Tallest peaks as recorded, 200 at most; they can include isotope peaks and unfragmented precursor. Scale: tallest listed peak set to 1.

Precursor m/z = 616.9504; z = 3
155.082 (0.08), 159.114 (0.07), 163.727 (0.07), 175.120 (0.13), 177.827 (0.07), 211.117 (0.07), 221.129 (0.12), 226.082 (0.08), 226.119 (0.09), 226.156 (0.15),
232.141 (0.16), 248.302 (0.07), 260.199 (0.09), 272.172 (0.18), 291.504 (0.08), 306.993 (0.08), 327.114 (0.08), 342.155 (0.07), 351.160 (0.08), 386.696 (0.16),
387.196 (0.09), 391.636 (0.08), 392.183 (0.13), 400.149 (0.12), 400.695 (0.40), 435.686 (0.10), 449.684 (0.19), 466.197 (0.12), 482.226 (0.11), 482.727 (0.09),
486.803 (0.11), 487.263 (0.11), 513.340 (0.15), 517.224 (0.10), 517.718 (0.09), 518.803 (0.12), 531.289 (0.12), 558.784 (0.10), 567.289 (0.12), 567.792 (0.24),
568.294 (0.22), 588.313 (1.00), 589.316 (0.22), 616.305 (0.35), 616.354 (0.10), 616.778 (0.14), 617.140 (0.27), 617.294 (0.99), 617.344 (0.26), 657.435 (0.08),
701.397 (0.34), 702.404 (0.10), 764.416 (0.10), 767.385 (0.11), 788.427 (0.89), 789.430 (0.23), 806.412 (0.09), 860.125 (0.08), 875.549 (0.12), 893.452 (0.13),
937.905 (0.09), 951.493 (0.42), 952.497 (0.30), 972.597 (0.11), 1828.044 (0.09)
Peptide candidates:
#1 HKS[+79.9663]HDNVYSLGGLEGR: 0.99
Modifications: phosphorylation on S3
Formula: C75H118N25O28P
Theoretical neutral mass: 1847.8316 Da
Intensity explained: 43%
Bonds covered: 8 of 15
Observed mass: 1847.829 Da
Order not fixed by the main ion series: H1-N6, G12-E14
Peak labels: 175.120 (y1), 232.141 (y2), 531.289 (y5), 588.313 (y6), 701.397 (y7), 788.427 (y8), 951.493 (y9), 400.149 (b6^2), 449.684 (b7^2), 351.160 (b6-98^2), 391.636 (b6-17^2), 400.695 (b7-98^2), 482.226 (b8-98^2), 482.727 (b8-98^2 13C), 589.316 (y6 13C), 702.404 (y7 13C), 789.430 (y8 13C), 952.497 (y9 13C)

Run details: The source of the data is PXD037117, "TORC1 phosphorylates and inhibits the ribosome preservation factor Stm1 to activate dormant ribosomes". Organisms in this study: Saccharomyces cerevisiae and Homo sapiens. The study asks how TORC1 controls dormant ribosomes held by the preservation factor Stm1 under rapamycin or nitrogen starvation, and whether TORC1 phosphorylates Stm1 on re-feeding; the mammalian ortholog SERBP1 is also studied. Sample details: extract: phosphopeptides (Fe(III)-IMAC enrichment). Instrument for these spectra: Orbitrap Fusion Lumos.